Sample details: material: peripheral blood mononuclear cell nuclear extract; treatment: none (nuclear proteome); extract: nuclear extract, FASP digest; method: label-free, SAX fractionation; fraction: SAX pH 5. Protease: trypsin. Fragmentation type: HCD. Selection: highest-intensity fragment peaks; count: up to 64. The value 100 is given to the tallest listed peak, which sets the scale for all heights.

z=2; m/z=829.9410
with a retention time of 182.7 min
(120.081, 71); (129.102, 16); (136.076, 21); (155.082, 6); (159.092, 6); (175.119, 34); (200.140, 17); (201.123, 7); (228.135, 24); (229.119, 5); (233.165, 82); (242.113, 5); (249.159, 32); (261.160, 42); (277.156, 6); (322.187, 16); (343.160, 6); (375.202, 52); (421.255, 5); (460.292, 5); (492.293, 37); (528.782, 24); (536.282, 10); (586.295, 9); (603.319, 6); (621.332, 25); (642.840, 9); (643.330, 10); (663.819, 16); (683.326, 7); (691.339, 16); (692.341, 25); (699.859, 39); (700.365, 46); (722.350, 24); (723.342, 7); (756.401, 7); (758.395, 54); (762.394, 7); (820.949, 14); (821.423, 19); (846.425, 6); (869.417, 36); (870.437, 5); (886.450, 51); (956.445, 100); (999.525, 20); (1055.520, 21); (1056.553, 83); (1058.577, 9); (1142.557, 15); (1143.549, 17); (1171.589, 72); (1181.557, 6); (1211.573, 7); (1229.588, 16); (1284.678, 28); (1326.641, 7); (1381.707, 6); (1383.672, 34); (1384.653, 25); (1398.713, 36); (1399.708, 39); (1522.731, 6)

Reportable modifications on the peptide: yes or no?
Yes, specifically deamidation on N5.

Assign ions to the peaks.
- 175.119: y1 +R
- 322.187: y2 +F
- 492.293: y4 +GI
- 621.332: y5 +E
- 758.395: y6 +H
- 886.450: y7 +Q
- 1056.553: y9 +GL
- 528.782: y9^2
- 1171.589: y10 +N(+0.98)
- 586.295: y10^2
- 1284.678: y11 +L
- 642.840: y11^2
- 1398.713: y12 +N
- 699.859: y12^2
- 756.401: y13^2 +I
- 261.160: b2 +FI
- 375.202: b3 +N
- 603.319: b5 +LN(+0.98)
- 869.417: y7-NH3
- 691.339: y12-NH3^2
- 233.165: a2
- 821.423: p-NH3^2
- 200.140: int IN-CO
- 201.123: int LN(+0.98)-CO
- 228.135: int IN
- 229.119: int LN(+0.98)
- 343.160: int NLN(+0.98)
- 120.081: imm F
- 700.365: y12^2 M+1
- 1399.708: y12 M+1

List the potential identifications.
FINLN(+0.98)GLQHEGIFR, probability 0.99

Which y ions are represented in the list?
y1, y2, y4, y5, y6, y7, y9, y10, y11, y12 and y13.

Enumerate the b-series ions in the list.
b2, b3 and b5.